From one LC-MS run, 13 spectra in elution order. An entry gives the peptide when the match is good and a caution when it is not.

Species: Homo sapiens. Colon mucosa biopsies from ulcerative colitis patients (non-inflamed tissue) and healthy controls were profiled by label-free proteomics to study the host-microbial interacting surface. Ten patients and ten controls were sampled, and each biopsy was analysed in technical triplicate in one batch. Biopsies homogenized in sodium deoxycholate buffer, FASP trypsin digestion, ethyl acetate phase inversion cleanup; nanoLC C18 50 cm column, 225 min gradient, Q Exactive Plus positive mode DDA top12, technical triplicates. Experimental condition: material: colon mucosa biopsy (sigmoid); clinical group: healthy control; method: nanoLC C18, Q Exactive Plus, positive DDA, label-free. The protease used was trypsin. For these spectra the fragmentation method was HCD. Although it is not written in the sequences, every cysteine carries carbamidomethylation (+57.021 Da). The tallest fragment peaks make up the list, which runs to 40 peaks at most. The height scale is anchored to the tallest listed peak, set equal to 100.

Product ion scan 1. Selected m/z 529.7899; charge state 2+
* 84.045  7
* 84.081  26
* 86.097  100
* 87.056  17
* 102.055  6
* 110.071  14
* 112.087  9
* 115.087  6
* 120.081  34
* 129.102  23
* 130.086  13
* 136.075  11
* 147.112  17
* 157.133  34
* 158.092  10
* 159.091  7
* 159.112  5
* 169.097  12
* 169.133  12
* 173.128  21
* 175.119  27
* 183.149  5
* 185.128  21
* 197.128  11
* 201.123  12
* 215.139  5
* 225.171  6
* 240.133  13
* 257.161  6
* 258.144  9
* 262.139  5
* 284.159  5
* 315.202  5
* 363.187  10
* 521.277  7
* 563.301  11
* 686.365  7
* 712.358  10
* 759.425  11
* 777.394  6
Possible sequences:
* LAN[+0.9840]PVSLTDK: 99%
Peak annotations:
84.081  imm(K-NH3)
86.097  imm(L/I)
129.102  y1-H2O
130.086  y1-NH3
147.112  y1
157.133  a2
185.128  b2
262.139  y2
284.159  int(PVS)
363.187  y3
521.277  parent-NH3^2+
563.301  y5
759.425  y7

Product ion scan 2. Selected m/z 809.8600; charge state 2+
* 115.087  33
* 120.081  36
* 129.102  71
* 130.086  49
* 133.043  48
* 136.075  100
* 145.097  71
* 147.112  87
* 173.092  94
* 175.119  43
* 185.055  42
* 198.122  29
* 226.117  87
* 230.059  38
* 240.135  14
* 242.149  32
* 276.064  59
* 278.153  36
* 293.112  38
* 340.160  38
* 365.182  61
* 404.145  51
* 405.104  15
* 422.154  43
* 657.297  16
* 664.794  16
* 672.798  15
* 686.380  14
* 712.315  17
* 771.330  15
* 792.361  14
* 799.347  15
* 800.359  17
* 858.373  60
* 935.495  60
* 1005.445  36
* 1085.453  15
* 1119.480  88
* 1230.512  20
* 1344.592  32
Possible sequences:
* TATPQNFSNYESMK as its M+1 isotope: 90%
Peak annotations:
120.081  imm(F)
129.102  y1-H2O
130.086  y1-NH3
136.075  imm(Y)
145.097  a2
147.112  y1
173.092  b2
198.122  int(PQ-CO)
226.117  int(PQ)
278.153  y2
293.112  int(YE)
340.160  int(PQN)
365.182  y3
657.297  y5
672.798  y11^2+
771.330  y6
800.359  parent-H2O^2+
858.373  y7
1005.445  y8
1119.480  y9
1230.512  y10-NH3
1344.592  y11

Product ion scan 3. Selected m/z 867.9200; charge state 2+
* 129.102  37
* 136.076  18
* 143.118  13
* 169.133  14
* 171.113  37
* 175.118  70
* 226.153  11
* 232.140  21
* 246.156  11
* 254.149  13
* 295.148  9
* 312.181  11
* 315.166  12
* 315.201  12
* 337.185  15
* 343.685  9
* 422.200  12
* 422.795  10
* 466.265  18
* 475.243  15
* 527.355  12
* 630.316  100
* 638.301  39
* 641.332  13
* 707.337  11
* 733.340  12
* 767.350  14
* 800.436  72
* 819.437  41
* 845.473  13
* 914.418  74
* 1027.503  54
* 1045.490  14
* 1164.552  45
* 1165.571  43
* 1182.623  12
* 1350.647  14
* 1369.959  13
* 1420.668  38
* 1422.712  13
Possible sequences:
* VAVDGQ[+0.9840]HLFEYYHR: 80%
* VAVDGQHLFEYYHR as its M+1 isotope: 20%
The extra dalton could be deamidation or an isotope peak.
Peak annotations, assuming the first:
136.076  imm(Y)
143.118  a2
171.113  b2
175.118  y1
295.148  y2-NH3
312.181  y2
475.243  y3
638.301  y4
733.340  y11^2+
767.350  y5
914.418  y6
1027.503  y7
1164.552  y8
1350.647  y10

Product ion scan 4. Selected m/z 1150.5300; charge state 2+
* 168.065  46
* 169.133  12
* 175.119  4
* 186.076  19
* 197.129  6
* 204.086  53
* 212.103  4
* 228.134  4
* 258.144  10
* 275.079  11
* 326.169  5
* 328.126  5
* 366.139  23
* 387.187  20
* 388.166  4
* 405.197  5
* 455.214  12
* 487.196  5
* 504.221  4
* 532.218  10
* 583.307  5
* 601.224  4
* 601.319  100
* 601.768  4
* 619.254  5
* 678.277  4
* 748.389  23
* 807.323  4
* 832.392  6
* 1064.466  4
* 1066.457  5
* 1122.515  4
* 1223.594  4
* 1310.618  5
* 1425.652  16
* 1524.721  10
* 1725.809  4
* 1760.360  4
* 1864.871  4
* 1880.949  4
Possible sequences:
* GSCNLSR[+0.9840]VDSTTCLFPVEEK: 70%
* GSCNLSRVDSTTCLFPVEEK as its M+1 isotope: 15%
Peak annotations, assuming the first:
169.133  int(PV-CO)
197.129  int(PV)
228.134  int(NL)
258.144  y2-H2O
275.079  int(CN)
326.169  int(PVE)
387.187  y3-H2O
388.166  int(CNL)
405.197  y3
455.214  int(PVEE)
504.221  a5
532.218  b5
583.307  y5-H2O
601.319  y5
619.254  b6
748.389  y6
1223.594  y10
1310.618  y11
1425.652  y12
1524.721  y13

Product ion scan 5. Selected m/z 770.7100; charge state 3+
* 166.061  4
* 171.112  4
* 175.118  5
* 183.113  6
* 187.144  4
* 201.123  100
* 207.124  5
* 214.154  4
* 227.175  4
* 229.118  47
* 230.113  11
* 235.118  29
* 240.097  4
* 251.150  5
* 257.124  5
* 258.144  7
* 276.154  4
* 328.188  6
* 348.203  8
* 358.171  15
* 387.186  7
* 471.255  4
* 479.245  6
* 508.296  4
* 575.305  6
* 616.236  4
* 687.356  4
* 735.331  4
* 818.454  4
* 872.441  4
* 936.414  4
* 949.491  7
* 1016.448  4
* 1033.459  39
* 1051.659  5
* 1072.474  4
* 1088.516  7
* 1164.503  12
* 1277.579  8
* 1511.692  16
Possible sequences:
* DLVTQQLPHLMPSNCGLEEK as its M+1 isotope: 55%
* DLVTQQ[+0.9840]LPHLMPSNCGLEEK: 15%
* DLVTQ[+0.9840]QLPHLMPSNCGLEEK: 15%
Peak annotations, assuming the first:
171.112  int(GL)
201.123  a2
207.124  int(PH-CO)
229.118  b2
230.113  int(TQ)
235.118  int(PH)
251.150  int(HL)
257.124  int(QQ)
258.144  y2-H2O
276.154  y2
328.188  b3
348.203  int(LPH)
358.171  int(TQQ)
387.186  y3-H2O
471.255  int(TQQL)
479.245  int(PHLM)
575.305  y5
687.356  b12^2+
735.331  y6
936.414  y8
1016.448  y9-NH3
1033.459  y9
1164.503  y10
1277.579  y11
1511.692  y13

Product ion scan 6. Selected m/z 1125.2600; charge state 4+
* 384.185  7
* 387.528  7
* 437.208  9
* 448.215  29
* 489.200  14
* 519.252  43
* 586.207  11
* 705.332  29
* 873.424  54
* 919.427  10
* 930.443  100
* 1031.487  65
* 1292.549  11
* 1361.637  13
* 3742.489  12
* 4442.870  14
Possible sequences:
* FPDEDEILEKDEALEDEDNKKDDGISFSNQTGPAWAGSER as its M+1 isotope: 55%
Peak annotations:
384.185  int(QTGP)
448.215  y4
489.200  b4
519.252  y5
705.332  y6
873.424  y8
930.443  y9
1031.487  y10

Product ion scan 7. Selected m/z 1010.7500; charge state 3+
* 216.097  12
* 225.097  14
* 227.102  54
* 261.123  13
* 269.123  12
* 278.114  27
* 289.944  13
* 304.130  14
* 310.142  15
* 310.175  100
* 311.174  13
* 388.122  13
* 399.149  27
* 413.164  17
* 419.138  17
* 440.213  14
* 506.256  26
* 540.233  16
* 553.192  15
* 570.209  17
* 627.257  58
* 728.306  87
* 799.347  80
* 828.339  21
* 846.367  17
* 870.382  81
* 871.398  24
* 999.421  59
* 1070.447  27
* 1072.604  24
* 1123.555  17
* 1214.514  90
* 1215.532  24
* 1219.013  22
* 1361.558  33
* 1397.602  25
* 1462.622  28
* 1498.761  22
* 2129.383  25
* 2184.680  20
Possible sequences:
* ADYPEGDGNWANYNTFGSAEAATSDDYK as its M+1 isotope: 85%
Peak annotations:
216.097  int(NT)
227.102  int(PE)
261.123  int(YP)
278.114  int(NY)
310.175  y2
399.149  int(PEGD)
419.138  int(TSDD)
540.233  y4
570.209  int(PEGDGN)
627.257  y5
728.306  y6
799.347  y7
870.382  y8
999.421  y9
1070.447  y10
1214.514  y12
1462.622  y14

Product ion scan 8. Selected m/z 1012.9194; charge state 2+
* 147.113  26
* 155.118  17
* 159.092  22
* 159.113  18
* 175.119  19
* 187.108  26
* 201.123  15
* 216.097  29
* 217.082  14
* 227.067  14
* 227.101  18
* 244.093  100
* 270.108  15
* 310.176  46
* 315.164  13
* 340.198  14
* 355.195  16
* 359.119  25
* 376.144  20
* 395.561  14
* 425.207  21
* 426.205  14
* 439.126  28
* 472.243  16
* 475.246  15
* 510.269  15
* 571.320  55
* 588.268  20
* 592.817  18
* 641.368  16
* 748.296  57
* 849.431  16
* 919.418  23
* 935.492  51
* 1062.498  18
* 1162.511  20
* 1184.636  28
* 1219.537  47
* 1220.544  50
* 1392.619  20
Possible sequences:
* NEDQFGN[+0.9840]GPFGLCYDYK: 85%
* NEDQ[+0.9840]FGNGPFGLCYDYK: 10%
Too few site-determining ions to place the modification firmly.
Peak annotations, assuming the first:
147.113  y1
216.097  a2
227.067  b2-NH3
244.093  b2
270.108  int(N[+0.9840]GP)
310.176  y2
359.119  b3
425.207  y3
439.126  int(CYD)
588.268  y4
748.296  y5
1219.537  y10
1220.544  y10 iso1

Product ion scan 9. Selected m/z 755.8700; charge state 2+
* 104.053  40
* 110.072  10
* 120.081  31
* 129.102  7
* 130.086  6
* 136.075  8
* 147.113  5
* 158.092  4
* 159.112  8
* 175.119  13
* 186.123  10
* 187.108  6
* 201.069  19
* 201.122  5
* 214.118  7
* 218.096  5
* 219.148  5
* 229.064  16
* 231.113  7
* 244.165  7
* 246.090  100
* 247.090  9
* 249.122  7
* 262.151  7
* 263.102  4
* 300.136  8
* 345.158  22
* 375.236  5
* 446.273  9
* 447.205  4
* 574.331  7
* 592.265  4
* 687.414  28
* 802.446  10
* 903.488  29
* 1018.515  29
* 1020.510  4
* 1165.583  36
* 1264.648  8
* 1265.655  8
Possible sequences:
* MNVFDTDLQALSR as its M+1 isotope: 90%
Peak annotations:
104.053  imm(M)
120.081  imm(F)
158.092  y1-NH3
175.119  y1
186.123  int(NV-CO)
201.122  int(LS)
214.118  int(NV)
218.096  a2
229.064  b2-NH3
246.090  b2
262.151  y2
263.102  int(FD)
345.158  b3
375.236  y3
446.273  y4
574.331  y5
687.414  y6
802.446  y7
903.488  y8
1018.515  y9
1165.583  y10
1264.648  y11
1265.655  y11 iso1

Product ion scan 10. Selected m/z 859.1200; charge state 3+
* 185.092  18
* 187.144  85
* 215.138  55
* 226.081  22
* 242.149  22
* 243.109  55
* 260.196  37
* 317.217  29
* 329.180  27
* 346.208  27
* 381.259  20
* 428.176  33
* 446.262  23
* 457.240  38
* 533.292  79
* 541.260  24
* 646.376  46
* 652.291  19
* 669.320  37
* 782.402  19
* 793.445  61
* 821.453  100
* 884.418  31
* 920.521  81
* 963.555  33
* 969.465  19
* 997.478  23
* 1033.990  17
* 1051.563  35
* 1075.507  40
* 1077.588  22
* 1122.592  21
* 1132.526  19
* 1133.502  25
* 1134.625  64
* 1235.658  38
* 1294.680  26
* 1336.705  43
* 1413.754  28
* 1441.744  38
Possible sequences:
* TLNQPDSQLQLTTGNGLFLSEGLK as its M+1 isotope: 90%
Peak annotations:
187.144  a2
215.138  b2
242.149  int(QL)
243.109  int(NQ)
260.196  y2
317.217  y3
329.180  b3
428.176  int(QPDS)
446.262  y4
457.240  b4
533.292  y5
541.260  int(PDSQL)
646.376  y6
652.291  b6-NH3
669.320  b6
793.445  y7
884.418  b8
963.555  y9
997.478  b9
1077.588  y10
1134.625  y11
1235.658  y12
1336.705  y13

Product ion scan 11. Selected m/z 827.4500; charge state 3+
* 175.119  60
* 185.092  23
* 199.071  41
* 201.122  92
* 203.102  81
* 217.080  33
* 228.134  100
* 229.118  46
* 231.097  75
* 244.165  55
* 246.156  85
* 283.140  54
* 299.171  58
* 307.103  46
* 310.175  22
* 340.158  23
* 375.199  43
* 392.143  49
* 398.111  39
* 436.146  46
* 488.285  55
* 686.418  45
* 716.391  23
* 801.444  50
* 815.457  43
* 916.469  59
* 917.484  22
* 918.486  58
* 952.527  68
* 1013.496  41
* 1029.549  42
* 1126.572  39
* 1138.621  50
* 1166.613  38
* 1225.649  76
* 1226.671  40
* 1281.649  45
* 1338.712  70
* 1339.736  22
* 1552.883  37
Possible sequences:
* VQAAAFGPGQTLLSSVHVLDLEAR as its M+1 isotope: 90%
Peak annotations:
175.119  y1
228.134  b2
246.156  y2
283.140  int(PGQ)
299.171  b3
375.199  y3
488.285  y4
716.391  y6
815.457  y7
952.527  y8
1138.621  y10
1225.649  y11
1338.712  y12
1552.883  y14

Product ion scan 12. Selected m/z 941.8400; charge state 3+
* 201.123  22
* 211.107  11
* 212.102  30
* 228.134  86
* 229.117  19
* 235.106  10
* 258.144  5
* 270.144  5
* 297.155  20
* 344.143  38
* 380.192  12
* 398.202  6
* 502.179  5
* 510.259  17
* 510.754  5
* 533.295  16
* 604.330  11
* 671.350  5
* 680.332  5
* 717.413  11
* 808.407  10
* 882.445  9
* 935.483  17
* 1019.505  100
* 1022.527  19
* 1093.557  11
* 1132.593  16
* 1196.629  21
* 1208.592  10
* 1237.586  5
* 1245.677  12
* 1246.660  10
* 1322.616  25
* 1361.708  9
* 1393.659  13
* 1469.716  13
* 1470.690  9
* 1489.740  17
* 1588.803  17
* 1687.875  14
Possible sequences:
* LNIPNPAQTSVVVEDLLPNHSYVFR as its M+1 isotope: 85%
Peak annotations:
201.123  int(VE-CO)
211.107  b2-NH3
212.102  int(PN)
228.134  b2
229.117  int(VE)
297.155  int(PAQ)
344.143  int(VED)
380.192  int(PNPA)
398.202  int(PAQT)
510.259  y8^2+
671.350  y5
808.407  y6
1019.505  y8
1132.593  y9
1245.677  y10
1489.740  y12
1588.803  y13
1687.875  y14

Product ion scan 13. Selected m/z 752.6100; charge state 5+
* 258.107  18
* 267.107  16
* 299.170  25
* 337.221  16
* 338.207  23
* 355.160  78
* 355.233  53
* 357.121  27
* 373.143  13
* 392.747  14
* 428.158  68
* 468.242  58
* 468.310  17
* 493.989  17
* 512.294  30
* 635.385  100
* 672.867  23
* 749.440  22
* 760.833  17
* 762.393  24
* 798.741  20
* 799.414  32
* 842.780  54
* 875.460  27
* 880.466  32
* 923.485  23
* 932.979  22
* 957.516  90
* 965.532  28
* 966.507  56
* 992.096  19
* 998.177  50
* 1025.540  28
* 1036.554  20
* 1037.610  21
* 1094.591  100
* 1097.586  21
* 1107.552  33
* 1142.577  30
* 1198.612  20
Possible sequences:
* QLLLANLPQELLQAYGKDYIEHLHGQFLHSLR as its M+1 isotope: 85%
Peak annotations:
258.107  int(QE)
267.107  int(EH)
299.170  int(LAN)
337.221  b3-H2O
338.207  b3-NH3
355.160  int(PQE)
355.233  b3
468.242  int(LPQE)
468.310  b4
512.294  y4
635.385  b6-H2O
672.867  y11^2+
875.460  y14^2+
932.979  y15^2+
957.516  y8
998.177  y25^3+
1025.540  y17^2+
1094.591  y9
1097.586  y28^3+
1142.577  y19^2+